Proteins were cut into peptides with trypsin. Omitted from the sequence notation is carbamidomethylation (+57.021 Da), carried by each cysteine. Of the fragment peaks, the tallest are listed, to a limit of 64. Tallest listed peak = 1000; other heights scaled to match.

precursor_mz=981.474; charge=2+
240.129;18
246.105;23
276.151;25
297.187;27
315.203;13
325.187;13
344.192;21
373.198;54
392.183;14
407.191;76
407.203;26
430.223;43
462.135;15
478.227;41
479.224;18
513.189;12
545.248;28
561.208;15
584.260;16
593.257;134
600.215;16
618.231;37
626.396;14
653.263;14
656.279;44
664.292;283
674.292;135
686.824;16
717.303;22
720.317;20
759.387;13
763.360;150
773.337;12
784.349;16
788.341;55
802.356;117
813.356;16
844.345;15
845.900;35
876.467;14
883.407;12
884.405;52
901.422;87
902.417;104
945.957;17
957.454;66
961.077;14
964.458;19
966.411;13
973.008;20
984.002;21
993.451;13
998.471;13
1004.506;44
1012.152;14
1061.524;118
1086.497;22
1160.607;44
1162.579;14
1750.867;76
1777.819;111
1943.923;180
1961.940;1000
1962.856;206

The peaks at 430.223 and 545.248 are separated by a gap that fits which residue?
The match is aspartate (D): gap 115.025, residue mass 115.027.

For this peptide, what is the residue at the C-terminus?
That is lysine (K).

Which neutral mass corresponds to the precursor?
The neutral mass is 1960.933 Da, from (m/z − 1.00728) × 2.

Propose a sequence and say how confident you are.
AISASDEQVGQLVADAMEK, probability 99%

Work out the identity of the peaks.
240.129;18 ?
246.105;23 internal-SAS
276.151;25 y2+
297.187;27 ?
315.203;13 ?
325.187;13 b4-H2O+
344.192;21 ?
373.198;54 ?
392.183;14 ?
407.191;76 y3+
407.203;26 ?
430.223;43 b5+
462.135;15 ?
478.227;41 y4+
479.224;18 ?
513.189;12 ?
545.248;28 b6+
561.208;15 ?
584.260;16 ?
593.257;134 y5+
600.215;16 ?
618.231;37 ?
626.396;14 ?
653.263;14 ?
656.279;44 b7-H2O+
664.292;283 y6+
674.292;135 b7+
686.824;16 ?
717.303;22 ?
720.317;20 ?
759.387;13 ?
763.360;150 y7+
773.337;12 ?
784.349;16 b8-H2O+
788.341;55 ?
802.356;117 b8+
813.356;16 ?
844.345;15 ?
845.900;35 y16++
876.467;14 ?
883.407;12 b9-H2O+
884.405;52 b9-NH3+
901.422;87 b9+
902.417;104 ?
945.957;17 y18++
957.454;66 ?
961.077;14 ?
964.458;19 ?
966.411;13 ?
973.008;20 ?
984.002;21 ?
993.451;13 ?
998.471;13 ?
1004.506;44 y9+
1012.152;14 ?
1061.524;118 y10+
1086.497;22 b11+
1160.607;44 y11+
1162.579;14 ?
1750.867;76 ?
1777.819;111 y17+
1943.923;180 ?
1961.940;1000 precursor+
1962.856;206 ?

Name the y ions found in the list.
y2, y3, y4, y5, y6, y7, y9, y10, y11, y16, y17 and y18.

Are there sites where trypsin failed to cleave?
No missed sites.

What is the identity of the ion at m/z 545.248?
m/z 545.248 is assigned as b6+, that is, the first 6 residues (AISASD), charge 1+.

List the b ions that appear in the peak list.
b5, b6, b7, b8, b9 and b11.